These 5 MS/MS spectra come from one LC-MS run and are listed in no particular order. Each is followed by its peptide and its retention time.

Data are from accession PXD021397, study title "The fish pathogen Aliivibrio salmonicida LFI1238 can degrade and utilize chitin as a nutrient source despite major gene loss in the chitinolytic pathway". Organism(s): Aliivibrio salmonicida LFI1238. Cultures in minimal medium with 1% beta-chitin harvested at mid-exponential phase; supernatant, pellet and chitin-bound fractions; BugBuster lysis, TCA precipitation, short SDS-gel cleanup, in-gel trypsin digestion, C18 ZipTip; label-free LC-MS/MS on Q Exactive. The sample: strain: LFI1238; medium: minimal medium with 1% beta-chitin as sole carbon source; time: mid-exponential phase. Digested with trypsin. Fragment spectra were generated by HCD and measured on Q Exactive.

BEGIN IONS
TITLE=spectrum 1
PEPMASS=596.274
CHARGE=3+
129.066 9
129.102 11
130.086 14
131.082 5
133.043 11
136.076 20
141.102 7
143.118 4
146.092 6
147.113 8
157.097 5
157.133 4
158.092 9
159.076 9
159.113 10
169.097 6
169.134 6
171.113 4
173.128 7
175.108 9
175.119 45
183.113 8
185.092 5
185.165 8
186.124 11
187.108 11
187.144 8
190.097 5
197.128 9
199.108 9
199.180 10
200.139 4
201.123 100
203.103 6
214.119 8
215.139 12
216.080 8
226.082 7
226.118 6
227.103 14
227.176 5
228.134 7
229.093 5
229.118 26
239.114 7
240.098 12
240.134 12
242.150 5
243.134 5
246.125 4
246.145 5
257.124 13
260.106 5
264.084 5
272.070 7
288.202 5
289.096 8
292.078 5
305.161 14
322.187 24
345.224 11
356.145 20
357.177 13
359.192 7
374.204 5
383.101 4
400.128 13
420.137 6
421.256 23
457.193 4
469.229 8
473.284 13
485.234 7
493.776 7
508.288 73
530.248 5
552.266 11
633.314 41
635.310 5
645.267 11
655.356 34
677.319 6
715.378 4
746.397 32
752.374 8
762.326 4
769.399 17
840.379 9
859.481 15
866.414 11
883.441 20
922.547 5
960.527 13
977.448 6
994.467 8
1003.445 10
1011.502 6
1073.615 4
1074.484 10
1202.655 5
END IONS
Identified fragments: 133.04 C(cam) immonium, 158.09 y1-NH3, 175.12 y1, 201.12 a2, 229.12 b2, 305.16 y2-NH3, 322.19 y2, 357.18 b3, 420.14 internal QC(+57.02)M, 421.26 y3, 485.23 b4, 508.29 y4, 645.27 b5, 655.36 y5, 752.37 y6-NH3, 769.40 y6, 866.41 y7-NH3, 883.44 y7, 994.47 y8-NH3, 1011.50 y8
Candidates, best first:
- DLQQC(+57.02)MQNNFSVFR (near certain, 99%)
Probably co-isolated: ASVTPEELTLLC(+57.02)QGIR [z=3] - 159.08 b2, 288.20 y2, 345.22 y3, 359.19 b4, 473.28 y4, 633.31 y5, 746.40 y6, 859.48 y7, 960.53 y8, 1073.62 y9, 1202.66 y10
Eluted at 45.5 min

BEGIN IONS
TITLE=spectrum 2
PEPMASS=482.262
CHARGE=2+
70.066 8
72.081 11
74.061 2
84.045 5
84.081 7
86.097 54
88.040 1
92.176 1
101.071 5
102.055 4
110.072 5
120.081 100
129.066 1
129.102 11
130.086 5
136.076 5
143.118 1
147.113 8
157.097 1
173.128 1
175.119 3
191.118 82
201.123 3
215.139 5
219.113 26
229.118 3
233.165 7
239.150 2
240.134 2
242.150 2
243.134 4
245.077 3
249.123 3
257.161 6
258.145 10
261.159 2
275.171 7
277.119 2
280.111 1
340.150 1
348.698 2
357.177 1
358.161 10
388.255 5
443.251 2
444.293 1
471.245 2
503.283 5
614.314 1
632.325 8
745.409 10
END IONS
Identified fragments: 84.05 E-H2O immonium, 84.08 K-NH3 immonium, 86.10 L/I immonium, 88.04 D immonium, 101.07 Q immonium, 102.06 E immonium, 120.08 F immonium, 129.10 y1-H2O, 130.09 y1-NH3, 147.11 y1, 191.12 a2, 201.12 internal DI-CO, 215.14 internal LE-CO, 219.11 b2, 229.12 internal DI, 233.17 internal FL-CO, 242.15 internal IQ, 243.13 internal LE, 245.08 internal ED, 257.16 y2-H2O, 258.15 y2-NH3, 261.16 internal FL, 275.17 y2, 340.15 internal LED-H2O, 357.18 internal DIQ, 358.16 internal LED, 388.26 y3, 471.25 internal LEDI, 503.28 y4, 614.31 y5-H2O, 632.33 y5, 745.41 y6
Candidates, best first:
- AFLEDIQK (near certain, 99%)
Eluted at 26.3 min

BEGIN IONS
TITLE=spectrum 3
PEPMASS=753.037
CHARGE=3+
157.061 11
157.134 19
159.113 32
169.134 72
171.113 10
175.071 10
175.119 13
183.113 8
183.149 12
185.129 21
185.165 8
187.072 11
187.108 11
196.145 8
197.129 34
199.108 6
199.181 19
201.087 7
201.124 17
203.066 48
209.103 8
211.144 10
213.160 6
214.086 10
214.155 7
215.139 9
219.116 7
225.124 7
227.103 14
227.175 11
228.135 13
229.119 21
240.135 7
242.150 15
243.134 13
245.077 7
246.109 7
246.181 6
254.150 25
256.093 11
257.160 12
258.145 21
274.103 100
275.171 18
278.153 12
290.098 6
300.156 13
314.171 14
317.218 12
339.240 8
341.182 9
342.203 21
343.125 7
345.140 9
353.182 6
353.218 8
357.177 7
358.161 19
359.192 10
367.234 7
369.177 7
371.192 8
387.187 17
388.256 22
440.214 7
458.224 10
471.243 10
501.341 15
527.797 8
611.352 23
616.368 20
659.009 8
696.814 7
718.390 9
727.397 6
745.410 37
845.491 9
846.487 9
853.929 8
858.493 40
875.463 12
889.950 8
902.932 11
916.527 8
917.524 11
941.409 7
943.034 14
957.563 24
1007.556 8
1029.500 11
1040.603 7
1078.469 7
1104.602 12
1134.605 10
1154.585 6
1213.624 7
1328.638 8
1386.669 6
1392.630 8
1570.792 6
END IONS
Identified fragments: 175.07 a2, 203.07 b2, 246.11 a3, 256.09 b3-H2O, 257.16 y2-H2O, 258.15 y2-NH3, 274.10 b3, 275.17 y2, 290.10 internal SDS, 300.16 internal DAL, 358.16 internal IED, 359.19 a4, 369.18 b4-H2O, 371.19 internal DALA, 387.19 b4, 388.26 y3, 440.21 b5-H2O, 458.22 b5, 471.24 internal IEDI, 501.34 y4, 616.37 y5, 727.40 y6-H2O, 745.41 y6, 858.49 y7, 957.56 y8, 1040.60 y9-CH4SO, 1104.60 y9
Candidates, best first:
- SDALASDSATSFM(+15.99)VIEDILQK (near certain, 99%)
Probably co-isolated: LDIIEALVSVQHSLM(+15.99)SNDMK [z=3] - 229.12 b2, 278.15 y2, 342.20 b3, 941.41 y8, 1078.47 y9, 1392.63 y12
Eluted at 63.1 min

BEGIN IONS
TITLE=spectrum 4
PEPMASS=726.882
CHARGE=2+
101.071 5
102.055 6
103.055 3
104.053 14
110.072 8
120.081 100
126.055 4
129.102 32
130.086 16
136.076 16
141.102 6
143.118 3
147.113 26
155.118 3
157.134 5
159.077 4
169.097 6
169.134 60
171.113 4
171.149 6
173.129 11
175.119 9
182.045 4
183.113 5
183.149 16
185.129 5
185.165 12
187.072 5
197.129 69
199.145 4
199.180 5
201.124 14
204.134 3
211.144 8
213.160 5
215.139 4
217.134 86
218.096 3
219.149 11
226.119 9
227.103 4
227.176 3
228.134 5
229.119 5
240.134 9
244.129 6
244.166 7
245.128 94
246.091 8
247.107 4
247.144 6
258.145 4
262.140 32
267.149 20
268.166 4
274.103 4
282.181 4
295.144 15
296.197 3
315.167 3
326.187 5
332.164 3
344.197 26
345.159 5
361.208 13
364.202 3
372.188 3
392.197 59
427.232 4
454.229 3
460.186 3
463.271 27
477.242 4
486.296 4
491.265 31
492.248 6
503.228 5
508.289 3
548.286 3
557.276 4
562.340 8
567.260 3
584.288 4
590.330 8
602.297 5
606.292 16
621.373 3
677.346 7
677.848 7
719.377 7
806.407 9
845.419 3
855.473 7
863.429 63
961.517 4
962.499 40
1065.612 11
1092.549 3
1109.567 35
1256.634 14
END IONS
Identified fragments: 104.05 M immonium, 120.08 F immonium, 129.10 y1-H2O, 130.09 y1-NH3, 147.11 y1, 169.13 a2, 173.13 internal SI-CO, 183.11 internal SI-H2O, 197.13 b2, 201.12 internal SI, 217.13 internal PF-CO, 218.10 internal NM-CO, 219.15 internal FV-CO, 228.13 internal IN, 240.13 internal GSI-H2O, 244.13 y2-H2O, 245.13 internal PF, 246.09 internal NM, 247.14 internal FV, 258.15 internal GSI, 262.14 y2, 267.15 internal FF-CO, 295.14 internal FF, 315.17 internal SIN, 326.19 b3-H2O, 344.20 b3, 345.16 internal NMV, 361.21 y3, 372.19 internal GSIN, 392.20 internal PFF, 460.19 internal NMVD, 463.27 a4, 491.27 b4, 492.25 y4, 548.29 internal PFFVG, 562.34 a5, 590.33 b5, 606.29 y5, 677.35 y12²⁺, 677.85 y12²⁺ isotope, 719.38 y6, 806.41 y7, 845.42 y8-H2O, 863.43 y8, 961.52 b9, 962.50 y9, 1092.55 b10, 1109.57 y10, 1256.63 y11
Candidates, best first:
- VPFFVGSINMVDK (near certain, 99%)
Eluted at 47.3 min

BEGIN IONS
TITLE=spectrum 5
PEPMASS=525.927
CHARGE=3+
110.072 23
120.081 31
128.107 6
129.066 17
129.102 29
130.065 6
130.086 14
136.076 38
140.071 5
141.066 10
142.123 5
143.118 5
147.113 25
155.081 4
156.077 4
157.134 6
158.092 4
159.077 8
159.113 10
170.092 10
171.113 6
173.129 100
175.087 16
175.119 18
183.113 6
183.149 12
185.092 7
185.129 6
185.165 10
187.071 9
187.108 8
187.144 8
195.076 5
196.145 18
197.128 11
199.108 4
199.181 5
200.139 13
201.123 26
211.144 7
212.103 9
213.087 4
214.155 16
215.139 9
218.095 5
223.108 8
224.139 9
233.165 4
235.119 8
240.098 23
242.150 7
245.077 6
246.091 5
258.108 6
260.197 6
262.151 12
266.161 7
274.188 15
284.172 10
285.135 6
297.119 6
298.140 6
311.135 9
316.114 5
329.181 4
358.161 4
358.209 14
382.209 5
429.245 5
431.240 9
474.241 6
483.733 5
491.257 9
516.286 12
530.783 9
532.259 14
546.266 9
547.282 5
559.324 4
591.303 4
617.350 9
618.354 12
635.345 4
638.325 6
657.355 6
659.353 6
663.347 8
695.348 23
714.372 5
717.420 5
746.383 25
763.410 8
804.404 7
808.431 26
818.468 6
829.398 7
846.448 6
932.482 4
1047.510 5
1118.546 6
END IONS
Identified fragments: 110.07 H immonium, 120.08 F immonium, 129.10 y1-H2O, 130.09 y1-NH3, 147.11 y1, 173.13 a2, 183.11 b2-H2O, 201.12 b2, 266.16 y2-H2O, 284.17 y2, 431.24 y3, 546.27 y4, 659.35 y5, 746.38 y6, 932.48 y8, 1047.51 y9, 1118.55 y10
Candidates, best first:
- SIEQADSVSIDFHK (near certain, 99%)
Eluted at 25.0 min